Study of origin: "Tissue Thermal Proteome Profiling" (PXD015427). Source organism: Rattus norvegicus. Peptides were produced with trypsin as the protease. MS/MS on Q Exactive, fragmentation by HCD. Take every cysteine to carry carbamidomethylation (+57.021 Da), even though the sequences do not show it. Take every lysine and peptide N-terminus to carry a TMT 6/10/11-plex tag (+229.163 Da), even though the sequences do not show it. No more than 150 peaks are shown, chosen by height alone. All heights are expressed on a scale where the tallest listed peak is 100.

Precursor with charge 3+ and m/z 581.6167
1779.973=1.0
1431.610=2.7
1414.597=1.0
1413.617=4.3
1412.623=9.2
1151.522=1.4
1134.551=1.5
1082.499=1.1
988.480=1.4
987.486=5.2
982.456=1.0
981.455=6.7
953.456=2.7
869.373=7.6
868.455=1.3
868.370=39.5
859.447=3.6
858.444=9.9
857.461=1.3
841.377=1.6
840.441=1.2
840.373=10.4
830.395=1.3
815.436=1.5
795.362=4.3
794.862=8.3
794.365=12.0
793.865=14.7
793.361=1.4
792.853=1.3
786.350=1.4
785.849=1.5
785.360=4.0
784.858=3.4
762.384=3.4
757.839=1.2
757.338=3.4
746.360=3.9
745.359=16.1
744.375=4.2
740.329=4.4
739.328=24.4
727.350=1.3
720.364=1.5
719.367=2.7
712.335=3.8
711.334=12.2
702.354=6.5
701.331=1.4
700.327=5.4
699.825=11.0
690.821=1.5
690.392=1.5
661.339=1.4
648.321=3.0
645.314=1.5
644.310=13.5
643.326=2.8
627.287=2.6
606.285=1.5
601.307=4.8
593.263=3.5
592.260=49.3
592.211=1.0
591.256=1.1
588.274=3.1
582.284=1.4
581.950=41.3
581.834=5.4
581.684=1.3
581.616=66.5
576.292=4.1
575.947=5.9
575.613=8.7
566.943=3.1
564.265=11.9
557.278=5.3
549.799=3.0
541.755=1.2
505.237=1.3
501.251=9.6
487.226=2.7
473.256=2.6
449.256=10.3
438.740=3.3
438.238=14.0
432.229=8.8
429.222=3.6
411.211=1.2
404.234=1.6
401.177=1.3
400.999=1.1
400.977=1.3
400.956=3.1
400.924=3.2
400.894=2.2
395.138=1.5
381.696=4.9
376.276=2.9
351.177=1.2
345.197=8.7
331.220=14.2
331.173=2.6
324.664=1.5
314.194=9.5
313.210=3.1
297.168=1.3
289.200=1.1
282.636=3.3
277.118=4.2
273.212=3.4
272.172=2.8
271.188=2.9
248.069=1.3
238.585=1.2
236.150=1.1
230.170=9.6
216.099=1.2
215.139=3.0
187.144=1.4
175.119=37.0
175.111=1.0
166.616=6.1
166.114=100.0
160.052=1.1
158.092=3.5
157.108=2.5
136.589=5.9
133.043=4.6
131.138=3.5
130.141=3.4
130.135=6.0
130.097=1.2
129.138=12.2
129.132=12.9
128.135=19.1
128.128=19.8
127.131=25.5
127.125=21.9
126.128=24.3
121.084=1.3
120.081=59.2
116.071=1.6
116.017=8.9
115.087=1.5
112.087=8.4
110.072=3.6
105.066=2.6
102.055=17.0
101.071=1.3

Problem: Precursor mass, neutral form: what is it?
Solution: Multiplying (m/z − 1.00728) by 3 gives a neutral mass of 1741.828 Da.

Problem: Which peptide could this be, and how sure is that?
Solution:
* DSCFELTSQDRR 0.99

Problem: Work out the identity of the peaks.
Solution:
101.071  Q immonium
102.055  E immonium
112.087  R-NH3 immonium
120.081  F immonium
121.084  F immonium 13C
126.128  reporter ion
127.125  reporter ion
127.131  reporter ion
128.128  reporter ion
128.135  reporter ion
129.132  reporter ion
129.138  reporter ion
130.135  reporter ion
130.141  reporter ion
131.138  reporter ion
133.043  C(cam) immonium
157.108  y1-H2O
158.092  y1-NH3
166.114  y2 2+
166.616  y2 2+ 13C
175.119  y1
187.144  int(LT-CO)
215.139  int(LT)
216.099  int(SQ)
230.170  whole tag
248.069  int(SC)
277.118  int(FE)
313.210  y2-H2O
314.194  y2-NH3
331.173  y5 2+
331.220  y2
345.197  b1
381.696  y6 2+
395.138  int(SCF)
404.234  a2
429.222  y3-NH3
432.229  b2
438.238  y7 2+
438.740  y7 2+ 13C
487.226  int(SQDR)
557.278  y4-NH3
564.265  a3
575.613  p-H2O 3+
575.947  p-H2O 3+ 13C
576.292  y9 2+
581.616  p 3+
581.950  p 3+ 13C
582.284  p 3+ 13C2
592.260  b3
593.263  b3 13C
643.326  y5-H2O
644.310  y5-NH3
645.314  y5-NH3 13C
661.339  y5
690.821  y11-H2O 2+
699.825  y11 2+
700.327  y11 2+ 13C
711.334  a4
712.335  a4 13C
739.328  b4
740.329  b4 13C
744.375  y6-H2O
745.359  y6-NH3
746.360  y6-NH3 13C
762.384  y6
784.858  b11 2+
785.360  b11 2+ 13C
840.373  a5
841.377  a5 13C
857.461  y7-H2O
858.444  y7-NH3
859.447  y7-NH3 13C
868.370  b5
869.373  b5 13C
953.456  a6
981.455  b6
982.456  b6 13C
987.486  y8-NH3
1082.499  b7
1134.551  y9-NH3
1151.522  b8-H2O
1412.623  b10
1413.617  b10 13C

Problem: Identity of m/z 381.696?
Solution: The peak at m/z 381.696 is the ion y6 2+, which here means the last 6 residues (TSQDRR), charge 2+.

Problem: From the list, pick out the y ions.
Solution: y1, y2, y5, y6, y7, y9 and y11.

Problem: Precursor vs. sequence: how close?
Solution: +1.5 ppm, based on a calculated m/z of 581.6158.

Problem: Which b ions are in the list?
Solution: b1, b2, b3, b4, b5, b6, b7, b10 and b11.